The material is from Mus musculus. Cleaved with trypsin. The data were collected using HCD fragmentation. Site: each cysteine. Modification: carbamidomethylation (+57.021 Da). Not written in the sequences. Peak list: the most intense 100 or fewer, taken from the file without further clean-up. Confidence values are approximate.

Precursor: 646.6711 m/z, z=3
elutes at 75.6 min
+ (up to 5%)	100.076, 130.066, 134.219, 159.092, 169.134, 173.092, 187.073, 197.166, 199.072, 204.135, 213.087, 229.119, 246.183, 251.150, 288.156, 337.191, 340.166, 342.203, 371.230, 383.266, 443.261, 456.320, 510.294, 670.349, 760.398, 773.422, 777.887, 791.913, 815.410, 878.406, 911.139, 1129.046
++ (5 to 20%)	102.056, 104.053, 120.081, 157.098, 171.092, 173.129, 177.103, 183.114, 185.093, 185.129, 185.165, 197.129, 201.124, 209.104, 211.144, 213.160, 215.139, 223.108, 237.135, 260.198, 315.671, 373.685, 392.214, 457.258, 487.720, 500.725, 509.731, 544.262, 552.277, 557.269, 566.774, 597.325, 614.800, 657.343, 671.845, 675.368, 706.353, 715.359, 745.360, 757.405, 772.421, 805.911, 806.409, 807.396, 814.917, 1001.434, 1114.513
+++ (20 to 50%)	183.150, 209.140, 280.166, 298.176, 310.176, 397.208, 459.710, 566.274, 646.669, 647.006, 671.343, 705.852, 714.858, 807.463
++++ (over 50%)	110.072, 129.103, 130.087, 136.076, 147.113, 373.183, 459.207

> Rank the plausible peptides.
  RRSTEDGDTLPLSLSYK (prob. 99%)

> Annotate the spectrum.
102.056 [Imm-E], 129.103 [y1-H2O], 130.087 [y1-NH3], 136.076 [Imm-Y], 147.113 [y1], 173.129 [internal-LS-CO], 183.114 [internal-LS-H2O], 183.150 [internal-LP-CO], 197.129 [internal-TL-H2O], 201.124 [internal-LS], 211.144 [internal-LP], 215.139 [internal-TL], 251.150 [b4 2+], 280.166 [internal-PLS-H2O], 288.156 [internal-SLS], 298.176 [internal-PLS], 310.176 [y2], 315.671 [b5 2+], 373.183 [b6 2+], 373.685 [b6 2+ 13C], 397.208 [y3], 459.207 [b8 2+], 459.710 [b8 2+ 13C], 500.725 [b9-H2O 2+], 509.731 [b9 2+], 510.294 [y4], 557.269 [b10-H2O 2+], 566.274 [b10 2+], 566.774 [b10 2+ 13C], 597.325 [y5], 614.800 [b11 2+], 646.669 [p 3+], 647.006 [p 3+ 13C], 671.343 [b12 2+], 671.845 [b12 2+ 13C], 705.852 [b13-H2O 2+], 706.353 [b13-H2O 2+ 13C], 714.858 [b13 2+], 715.359 [b13 2+ 13C], 745.360 [b6], 805.911 [b15-H2O 2+], 806.409 [b15-NH3 2+], 807.463 [y7], 814.917 [b15 2+], 1001.434 [b9-NH3], 1114.513 [b10-NH3]